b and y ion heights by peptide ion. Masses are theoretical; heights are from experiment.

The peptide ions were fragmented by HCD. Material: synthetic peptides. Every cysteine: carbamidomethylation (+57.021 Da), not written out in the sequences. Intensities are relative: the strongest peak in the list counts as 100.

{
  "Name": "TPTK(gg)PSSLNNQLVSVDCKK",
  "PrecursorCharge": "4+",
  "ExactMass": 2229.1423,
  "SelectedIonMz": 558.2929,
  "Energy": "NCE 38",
  "mzs": [736.366, 835.434, 550.265, 435.238, 948.518, 649.334, 199.108, 542.293, 147.113, 275.208, 418.221, 577.794, 641.823, 368.687, 926.494, 520.772, 652.835, 1040.537, 300.155, 463.751, 1076.577, 726.378],
  "intensities": [100, 59, 34, 31, 23, 22, 21, 17, 12, 12, 8, 8, 8, 6, 6, 5, 5, 5, 4, 4, 4, 3],
  "assignment": ["y6", "y7", "y4", "y3", "y8", "y5", "b2", "b4", "y1", "y2", "y7 2+", "b10 2+", "b11 2+", "y6 2+", "b8", "b9 2+", "y11 2+", "b9", "b3", "b8 2+", "y9", "b6"]
}

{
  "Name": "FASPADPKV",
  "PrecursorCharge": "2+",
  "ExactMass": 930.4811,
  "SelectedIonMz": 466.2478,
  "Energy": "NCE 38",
  "mzs": [343.234, 219.113, 246.181, 626.351, 713.383, 313.679, 306.145, 458.261, 529.298, 784.420, 118.086],
  "intensities": [100, 37, 26, 12, 8, 5, 4, 4, 4, 3, 2],
  "assignment": ["y3", "b2", "y2", "y6", "y7", "y6 2+", "b3", "y4", "y5", "y8", "y1"]
}

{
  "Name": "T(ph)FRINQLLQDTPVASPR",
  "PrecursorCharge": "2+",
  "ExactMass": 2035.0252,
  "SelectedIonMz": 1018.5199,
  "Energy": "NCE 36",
  "mzs": [928.013, 727.410, 626.362, 970.495, 1551.849, 272.172, 1083.579, 1438.765, 842.437, 1196.663, 175.119, 854.479, 430.241, 1324.722],
  "intensities": [100, 69, 13, 12, 12, 10, 10, 8, 7, 7, 6, 5, 4, 3],
  "assignment": ["y16 2+", "y7", "y6", "y9", "y14", "y2", "y10", "y13", "y8", "y11", "y1", "y15 2+", "y4", "y12"]
}

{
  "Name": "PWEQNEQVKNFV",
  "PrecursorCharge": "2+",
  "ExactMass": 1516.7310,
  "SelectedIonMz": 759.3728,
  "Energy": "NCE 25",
  "mzs": [700.833, 284.139, 507.293, 627.299, 1011.453, 413.182, 1234.606, 1139.548, 265.155, 541.241, 606.361, 784.326, 912.385, 379.198, 710.846, 734.420, 977.505, 1105.564, 570.278, 655.283],
  "intensities": [100, 71, 71, 71, 57, 36, 36, 29, 21, 21, 21, 21, 21, 14, 14, 14, 14, 14, 7, 7],
  "assignment": ["b11 2+", "b2", "y4", "b10 2+", "b8", "b3", "y10", "b9", "y2", "b4", "y5", "b6", "b7", "y3", "y11 2+", "y6", "y8", "y9", "b9 2+", "b5"]
}

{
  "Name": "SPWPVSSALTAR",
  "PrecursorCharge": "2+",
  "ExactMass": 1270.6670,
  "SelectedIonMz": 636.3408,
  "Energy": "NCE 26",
  "mzs": [901.510, 544.298, 371.171, 451.259, 705.389, 1087.589, 185.092, 804.457, 618.357, 592.825, 531.325, 567.293, 460.288, 468.224, 175.119, 654.325],
  "intensities": [100, 58, 31, 15, 14, 14, 12, 9, 7, 6, 4, 3, 2, 2, 1, 1],
  "assignment": ["y9", "y10 2+", "b3", "y9 2+", "y7", "y10", "b2", "y8", "y6", "y11 2+", "y5", "b5", "y4", "b4", "y1", "b6"]
}

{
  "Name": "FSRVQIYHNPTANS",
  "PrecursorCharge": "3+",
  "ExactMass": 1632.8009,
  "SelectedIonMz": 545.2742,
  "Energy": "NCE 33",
  "mzs": [573.296, 516.275, 106.050, 672.346, 894.483, 1145.585, 731.420, 1031.542, 618.336, 621.823, 220.093, 707.865, 764.886, 309.672, 391.209, 490.277, 700.357, 235.108],
  "intensities": [100, 27, 23, 20, 20, 13, 12, 12, 11, 11, 9, 9, 7, 4, 2, 2, 2, 1],
  "assignment": ["b9 2+", "b8 2+", "y1", "b11 2+", "b7", "b9", "b6", "b8", "b5", "b10 2+", "y2", "b12 2+", "b13 2+", "b5 2+", "b3", "b4", "y12 2+", "b2"]
}

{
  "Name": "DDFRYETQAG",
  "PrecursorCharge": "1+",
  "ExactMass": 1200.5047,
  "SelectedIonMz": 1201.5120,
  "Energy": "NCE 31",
  "mzs": [971.458, 1086.485, 534.231, 826.337, 1055.443, 378.130, 1126.480, 824.390],
  "intensities": [100, 17, 5, 4, 3, 2, 2, 1],
  "assignment": ["y8", "y9", "b4", "b6", "b8", "b3", "b9", "y7"]
}

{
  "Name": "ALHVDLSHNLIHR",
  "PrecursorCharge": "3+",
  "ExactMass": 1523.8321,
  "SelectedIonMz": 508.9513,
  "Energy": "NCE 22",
  "mzs": [602.333, 670.863, 322.187, 494.254, 495.286, 552.799],
  "intensities": [100, 100, 50, 50, 25, 25],
  "assignment": ["y10 2+", "y11 2+", "b3", "b9 2+", "y8 2+", "y9 2+"]
}

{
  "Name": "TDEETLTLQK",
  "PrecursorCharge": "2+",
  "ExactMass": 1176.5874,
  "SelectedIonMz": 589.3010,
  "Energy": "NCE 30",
  "mzs": [217.082, 961.520, 703.435, 832.477, 489.303, 602.387, 346.124, 388.255, 1076.547, 147.113, 275.171, 475.167, 576.215, 689.299],
  "intensities": [100, 91, 86, 68, 55, 34, 33, 25, 25, 23, 21, 12, 4, 2],
  "assignment": ["b2", "y8", "y6", "y7", "y4", "y5", "b3", "y3", "y9", "y1", "y2", "b4", "b5", "b6"]
}

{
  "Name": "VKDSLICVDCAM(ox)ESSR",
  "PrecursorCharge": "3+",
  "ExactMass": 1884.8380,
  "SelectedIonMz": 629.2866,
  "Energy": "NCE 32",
  "mzs": [971.356, 625.261, 696.298, 478.226, 656.398, 856.329, 349.183, 543.314, 816.428, 1070.424, 1030.524, 428.668, 262.151, 615.731, 1230.455, 175.119, 313.134, 915.497, 228.171, 343.198, 430.230, 408.718, 348.653, 328.703, 486.181, 515.766, 535.716, 272.160],
  "intensities": [100, 74, 63, 60, 59, 57, 38, 37, 35, 31, 17, 16, 14, 13, 12, 11, 11, 11, 10, 9, 9, 6, 5, 2, 2, 2, 2, 1],
  "assignment": ["y8", "y5", "y6", "y4", "b6", "y7", "y3", "b5", "b7", "y9", "b9", "y7 2+", "y2", "y10 2+", "y10", "y1", "y5 2+", "b8", "b2", "b3", "b4", "b7 2+", "y6 2+", "b6 2+", "y8 2+", "b9 2+", "y9 2+", "b5 2+"]
}

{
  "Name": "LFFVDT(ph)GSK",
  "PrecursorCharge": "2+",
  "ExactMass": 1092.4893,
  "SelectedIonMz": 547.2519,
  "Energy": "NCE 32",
  "mzs": [833.344, 261.160, 686.276, 980.412, 291.166, 147.113, 587.207],
  "intensities": [100, 58, 45, 26, 24, 22, 19],
  "assignment": ["y7", "b2", "y6", "y8", "y3", "y1", "y5"]
}

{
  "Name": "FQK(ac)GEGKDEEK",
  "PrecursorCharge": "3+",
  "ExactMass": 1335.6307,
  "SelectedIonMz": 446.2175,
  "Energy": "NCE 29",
  "mzs": [531.249, 446.206, 147.113, 353.174, 595.288, 520.225, 891.405, 705.341, 276.134, 276.155, 405.198, 834.384, 466.727, 324.664, 503.261, 648.320],
  "intensities": [100, 49, 28, 25, 24, 23, 20, 17, 12, 12, 9, 5, 4, 2, 2, 2],
  "assignment": ["b9 2+", "y8 2+", "y1", "y6 2+", "y10 2+", "y4", "y8", "y6", "b2", "y2", "y3", "y7", "b8 2+", "y5 2+", "b4", "y5"]
}

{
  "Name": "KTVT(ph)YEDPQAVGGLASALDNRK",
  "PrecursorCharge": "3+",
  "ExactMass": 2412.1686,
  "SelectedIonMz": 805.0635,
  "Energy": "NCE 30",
  "mzs": [1101.601, 803.437, 874.474, 917.365, 748.913, 571.742, 607.260, 551.304, 716.405, 1044.580, 417.257, 1213.514, 437.741, 645.368, 1200.670, 952.479, 600.838, 532.284, 1142.477, 713.816, 802.338, 870.947, 987.558, 1271.707, 806.426, 329.218, 402.222, 494.283, 656.795, 1312.582, 147.113, 507.713, 1426.625, 230.150, 770.358, 673.296, 700.386],
  "intensities": [100, 74, 69, 59, 53, 38, 37, 29, 27, 27, 26, 22, 21, 20, 20, 18, 17, 14, 14, 12, 11, 11, 11, 11, 10, 7, 7, 7, 7, 7, 6, 6, 6, 5, 5, 4, 4],
  "assignment": ["y11", "y7", "y8", "b7", "y15 2+", "b9 2+", "b10 2+", "y11 2+", "y6", "y10", "y3", "b10", "y8 2+", "y5", "y12", "y18 2+", "y12 2+", "y4", "b9", "b13 2+", "b6", "y17 2+", "y9", "y13", "y16 2+", "b3", "y7 2+", "y9 2+", "b11 2+", "b11", "y1", "b8 2+", "b13", "b2", "b14 2+", "b5", "y14 2+"]
}

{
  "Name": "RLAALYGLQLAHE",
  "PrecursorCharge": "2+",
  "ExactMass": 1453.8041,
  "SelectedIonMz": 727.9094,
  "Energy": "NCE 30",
  "mzs": [688.414, 525.351, 745.436, 285.119, 341.230, 1170.699, 412.267, 710.383, 270.192, 597.299, 986.578, 356.156, 654.383, 1099.662, 493.793, 550.335, 858.520, 429.763, 469.241, 373.221, 767.405, 930.468],
  "intensities": [100, 74, 41, 38, 32, 29, 25, 16, 15, 11, 11, 10, 10, 8, 5, 5, 5, 4, 4, 2, 1, 1],
  "assignment": ["b6", "b5", "b7", "y2", "b3", "b11", "b4", "y6", "b2", "y5", "b9", "y3", "b12 2+", "b10", "b9 2+", "b10 2+", "b8", "b8 2+", "y4", "b7 2+", "y7", "y8"]
}